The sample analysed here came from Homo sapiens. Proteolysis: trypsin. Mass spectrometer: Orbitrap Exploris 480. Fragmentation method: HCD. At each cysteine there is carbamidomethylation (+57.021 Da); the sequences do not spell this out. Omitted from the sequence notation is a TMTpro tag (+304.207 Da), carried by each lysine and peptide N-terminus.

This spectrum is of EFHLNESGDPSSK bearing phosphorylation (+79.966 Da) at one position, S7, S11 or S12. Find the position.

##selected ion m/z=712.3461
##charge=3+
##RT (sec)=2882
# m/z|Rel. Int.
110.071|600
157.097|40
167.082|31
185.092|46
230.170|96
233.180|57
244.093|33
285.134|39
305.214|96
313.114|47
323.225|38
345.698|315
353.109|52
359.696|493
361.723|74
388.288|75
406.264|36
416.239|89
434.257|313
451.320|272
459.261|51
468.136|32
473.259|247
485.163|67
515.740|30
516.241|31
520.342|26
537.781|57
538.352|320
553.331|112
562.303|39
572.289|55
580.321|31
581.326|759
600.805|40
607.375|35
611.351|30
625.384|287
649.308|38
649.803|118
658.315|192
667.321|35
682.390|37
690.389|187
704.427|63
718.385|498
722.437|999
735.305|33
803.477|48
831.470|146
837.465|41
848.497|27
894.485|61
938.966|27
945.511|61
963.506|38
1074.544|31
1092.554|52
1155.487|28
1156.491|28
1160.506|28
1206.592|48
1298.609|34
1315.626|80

The ion evidence from y4^2 at 361.723, y3 at 625.384 and y4 at 722.437 matches a modified S7 and not a modification on S11. y2 at 538.352, y3 at 625.384 and y4 at 722.437: consistent with S7, not with S12. The site is S7: EFHLNES[Phospho]GDPSSK.

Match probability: 0.99
What each peak is: {"110.071": "imm(H)", "157.097": "internal PS-CO", "167.082": "internal PS-H2O", "185.092": "internal PS", "244.093": "internal NE", "285.134": "internal FH", "305.214": "whole tag", "359.696": "b3^2", "361.723": "y4^2", "406.264": "a1", "416.239": "b4^2", "434.257": "b1", "451.320": "y1", "473.259": "b5^2", "520.342": "y2-H2O", "537.781": "b6^2", "538.352": "y2", "553.331": "a2", "572.289": "b7-H3PO4^2", "581.326": "b2", "600.805": "b8-H3PO4^2", "607.375": "y3-H2O", "625.384": "y3", "658.315": "b9-H3PO4^2", "690.389": "a3", "704.427": "y4-H2O", "718.385": "b3", "722.437": "y4", "803.477": "a4", "831.470": "b4", "837.465": "y5", "894.485": "y6", "945.511": "b5", "963.506": "y7-H3PO4", "1092.554": "y8-H3PO4", "1206.592": "y9-H3PO4", "1315.626": "b9-H3PO4"}